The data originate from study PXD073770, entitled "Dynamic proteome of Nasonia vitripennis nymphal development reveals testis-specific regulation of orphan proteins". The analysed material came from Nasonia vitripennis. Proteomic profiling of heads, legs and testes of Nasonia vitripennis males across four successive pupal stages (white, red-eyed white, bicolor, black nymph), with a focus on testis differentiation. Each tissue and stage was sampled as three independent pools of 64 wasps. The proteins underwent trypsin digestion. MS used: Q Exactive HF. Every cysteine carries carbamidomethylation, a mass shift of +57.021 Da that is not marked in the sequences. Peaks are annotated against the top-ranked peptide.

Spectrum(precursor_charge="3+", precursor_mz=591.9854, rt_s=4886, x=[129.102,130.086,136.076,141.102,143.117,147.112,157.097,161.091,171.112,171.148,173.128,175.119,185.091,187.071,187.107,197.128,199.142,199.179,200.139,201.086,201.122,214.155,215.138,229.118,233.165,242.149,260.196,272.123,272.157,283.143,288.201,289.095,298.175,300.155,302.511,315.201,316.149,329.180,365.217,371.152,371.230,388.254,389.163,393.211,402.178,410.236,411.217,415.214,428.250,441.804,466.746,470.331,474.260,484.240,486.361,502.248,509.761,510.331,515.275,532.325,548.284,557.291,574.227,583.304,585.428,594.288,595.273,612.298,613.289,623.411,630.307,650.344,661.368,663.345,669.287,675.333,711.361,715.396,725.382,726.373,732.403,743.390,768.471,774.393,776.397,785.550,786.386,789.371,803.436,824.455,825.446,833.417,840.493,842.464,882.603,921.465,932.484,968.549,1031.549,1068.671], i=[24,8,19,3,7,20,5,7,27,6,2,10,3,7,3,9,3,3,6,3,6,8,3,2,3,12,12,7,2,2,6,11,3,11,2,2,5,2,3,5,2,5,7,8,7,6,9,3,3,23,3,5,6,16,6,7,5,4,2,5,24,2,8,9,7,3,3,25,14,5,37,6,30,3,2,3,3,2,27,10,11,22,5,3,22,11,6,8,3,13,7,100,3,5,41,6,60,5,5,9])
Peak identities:
y_1-H2O 129.102
y_1-NH3 130.086
y_1 147.112
VG internal 157.097
VV-CO internal 171.148
IS-CO internal 173.128
SV internal 187.107
VV internal 199.142
IS internal 201.122
a_2 214.155
DI internal 229.118
b_2 242.149
y_2 260.196
VGD internal 272.123
CQ internal 289.095
SDI internal 316.149
b_3 329.180
y_3-NH3 371.230
y_3 388.254
SVSD internal 389.163
ICQ internal 402.178
b_4-H2O 410.236
VSDI internal 415.214
b_4 428.250
y_8²⁺ 466.746
y_4 548.284
b_6-H2O 612.298
b_6 630.307
y_5 661.368
a_7 715.396
b_7-H2O 725.382
b_7 743.390
y_6 776.397
b_8-H2O 824.455
y_7 833.417
b_8 842.464
y_8 932.484
y_9 1031.549
Candidates, best first:
1. QISVSDIVVGDICQIK: very high, 99%
Modifications: only the fixed ones; Elemental formula: C76H132N20O26S; Theoretical neutral mass: 1772.9342 Da; Matched intensity: 55%; Bond coverage: 13 of 15; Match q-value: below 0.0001; Observed mass: 1772.934 Da; Order taken from the database: Q1-I2, S5-D6